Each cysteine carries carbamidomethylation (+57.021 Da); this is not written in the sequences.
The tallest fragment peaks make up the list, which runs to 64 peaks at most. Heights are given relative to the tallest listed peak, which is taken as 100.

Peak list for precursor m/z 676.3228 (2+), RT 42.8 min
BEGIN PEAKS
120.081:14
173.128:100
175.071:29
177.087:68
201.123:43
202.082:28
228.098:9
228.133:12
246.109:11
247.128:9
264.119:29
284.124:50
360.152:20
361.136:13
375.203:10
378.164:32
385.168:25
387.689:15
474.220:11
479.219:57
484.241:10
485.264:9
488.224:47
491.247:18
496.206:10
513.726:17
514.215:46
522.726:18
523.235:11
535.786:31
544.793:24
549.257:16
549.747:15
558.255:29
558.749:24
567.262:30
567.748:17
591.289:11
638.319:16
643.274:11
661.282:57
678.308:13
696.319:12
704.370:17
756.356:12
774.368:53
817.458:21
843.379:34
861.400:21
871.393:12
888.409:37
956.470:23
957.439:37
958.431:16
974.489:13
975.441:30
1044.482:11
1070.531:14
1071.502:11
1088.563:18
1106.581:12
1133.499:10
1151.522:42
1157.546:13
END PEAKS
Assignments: a2 at 173.128, y2 at 177.087, internal-PGETEF at 661.282, internal-PGE at 284.124, internal-PGETE at 514.215, b2 at 201.123, y11 at 1151.522, b8-H2O at 843.379, y4 at 378.164, y3 at 264.119, b9-H2O at 956.470, b8 at 861.400, y4-H2O at 360.152, y5 at 491.247, y6 at 638.319, imm F at 120.081, y4-NH3 at 361.136, b11-H2O at 1157.546, b9 at 974.489, b7-H2O at 696.319, b10-NH3 at 1071.502, y5-NH3 at 474.220, y3-H2O at 246.109, b5 at 484.241, internal-FLN at 375.203
Sequence: SLPGETEFLNSSA
How sure: very strong, 99%
Next best: none
Calculated mass: 1350.6303 Da
Intensity explained: 47%
Cleavages seen: 7 of 12
Stretches of unproven order: S1-L2, P3-E5, T6-E7, S12-A13

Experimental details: The sample: run type: standard. Precursor fragmentation: HCD. The sample consists of synthetic peptides.